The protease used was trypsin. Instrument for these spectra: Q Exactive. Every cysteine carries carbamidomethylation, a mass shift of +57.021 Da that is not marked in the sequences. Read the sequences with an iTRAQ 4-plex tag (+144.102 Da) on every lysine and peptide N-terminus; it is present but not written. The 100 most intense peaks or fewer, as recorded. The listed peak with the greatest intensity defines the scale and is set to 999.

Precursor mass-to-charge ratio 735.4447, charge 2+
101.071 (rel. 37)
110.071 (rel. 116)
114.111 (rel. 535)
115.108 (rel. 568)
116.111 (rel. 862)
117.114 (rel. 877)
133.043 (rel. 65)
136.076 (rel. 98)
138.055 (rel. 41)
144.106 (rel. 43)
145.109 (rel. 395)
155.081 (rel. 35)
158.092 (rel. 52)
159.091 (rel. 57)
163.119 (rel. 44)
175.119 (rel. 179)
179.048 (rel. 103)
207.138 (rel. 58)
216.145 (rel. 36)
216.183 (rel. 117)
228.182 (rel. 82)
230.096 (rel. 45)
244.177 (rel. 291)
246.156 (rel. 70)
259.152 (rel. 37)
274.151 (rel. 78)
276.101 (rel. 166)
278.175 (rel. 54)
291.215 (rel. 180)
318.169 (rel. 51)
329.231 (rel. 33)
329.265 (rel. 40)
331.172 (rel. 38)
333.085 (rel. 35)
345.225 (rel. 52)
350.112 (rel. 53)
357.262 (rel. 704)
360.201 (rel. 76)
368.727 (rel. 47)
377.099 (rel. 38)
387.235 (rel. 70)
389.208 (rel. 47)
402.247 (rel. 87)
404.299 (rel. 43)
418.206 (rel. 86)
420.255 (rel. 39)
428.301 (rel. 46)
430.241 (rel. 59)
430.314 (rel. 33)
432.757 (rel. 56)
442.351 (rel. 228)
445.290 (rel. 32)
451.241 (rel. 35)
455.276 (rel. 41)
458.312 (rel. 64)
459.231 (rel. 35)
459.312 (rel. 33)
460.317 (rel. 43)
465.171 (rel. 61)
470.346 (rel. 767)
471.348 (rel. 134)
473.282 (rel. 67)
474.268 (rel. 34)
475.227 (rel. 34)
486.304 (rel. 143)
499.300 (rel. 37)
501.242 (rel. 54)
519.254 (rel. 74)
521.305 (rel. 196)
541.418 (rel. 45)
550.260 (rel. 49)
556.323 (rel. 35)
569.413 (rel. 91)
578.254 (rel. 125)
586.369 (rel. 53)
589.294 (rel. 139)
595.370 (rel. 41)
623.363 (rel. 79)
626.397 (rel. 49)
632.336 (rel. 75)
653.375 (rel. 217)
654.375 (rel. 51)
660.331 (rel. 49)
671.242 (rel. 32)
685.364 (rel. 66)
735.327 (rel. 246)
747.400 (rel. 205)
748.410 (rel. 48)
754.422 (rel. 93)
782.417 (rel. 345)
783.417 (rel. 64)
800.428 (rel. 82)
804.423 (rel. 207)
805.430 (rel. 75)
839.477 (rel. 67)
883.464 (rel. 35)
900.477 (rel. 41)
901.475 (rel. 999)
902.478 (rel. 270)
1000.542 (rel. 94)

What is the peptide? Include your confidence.
VLLVPGPEKET
Conf.: 99%

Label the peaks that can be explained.
114.111 tag reporter | 115.108 tag reporter | 116.111 tag reporter | 117.114 tag reporter | 145.109 tag ion | 155.081 internal PG | 216.183 a1 | 244.177 b1 | 329.265 a2 | 357.262 b2 | 402.247 internal EK | 442.351 a3 | 451.241 y7^2 | 470.346 b3 | 471.348 b3 M+1 | 499.300 internal PEK | 521.305 y3 | 541.418 a4 | 556.323 internal GPEK | 569.413 b4 | 632.336 y4-H2O | 653.375 internal PGPEK | 654.375 internal PGPEK M+1 | 747.400 y5 | 748.410 y5 M+1 | 782.417 internal PGPEKE | 783.417 internal PGPEKE M+1 | 804.423 y6 | 805.430 y6 M+1 | 883.464 y7-H2O | 901.475 y7 | 902.478 y7 M+1 | 1000.542 y8